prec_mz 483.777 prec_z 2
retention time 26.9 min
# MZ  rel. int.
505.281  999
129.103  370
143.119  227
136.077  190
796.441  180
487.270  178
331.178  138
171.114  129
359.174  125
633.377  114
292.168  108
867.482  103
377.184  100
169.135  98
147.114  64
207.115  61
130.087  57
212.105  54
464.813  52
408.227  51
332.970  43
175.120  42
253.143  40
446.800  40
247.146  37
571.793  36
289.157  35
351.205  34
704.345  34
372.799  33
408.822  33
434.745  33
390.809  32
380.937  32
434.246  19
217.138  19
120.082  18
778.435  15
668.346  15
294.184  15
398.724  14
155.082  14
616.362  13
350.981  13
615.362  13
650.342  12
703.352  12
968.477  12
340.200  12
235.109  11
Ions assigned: 147.114 (y1 +K), 294.184 (y2 +F), 351.205 (y3 +G), 408.227 (y4 +G), 505.281 (y5 +P), 253.143 (y5^2), 633.377 (y6 +K), 796.441 (y7 +Y), 398.724 (y7^2), 867.482 (y8 +A), 434.246 (y8^2), 171.114 (b2 +VA), 129.103 (y1-18), 130.087 (y1-17), 143.119 (a2), 155.082 (internal-PG), 207.115 (internal-AY-28), 212.105 (internal-PGG), 235.109 (internal-AY), 292.168 (internal-YK), 340.200 (internal-KPGG), 359.174 (internal-PGGF), 120.082 (imm(F)), 136.077 (imm(Y))
Interpretation: VAYKPGGFK [almost certain]
Formula: C47H71N11O11; Bond coverage: 8 of 8; Taxon: Homo sapiens; Measured neutral mass: 965.539 Da; Residues the ladder does not order: none

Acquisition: Sample source (organism): Homo sapiens. Fragmented using HCD.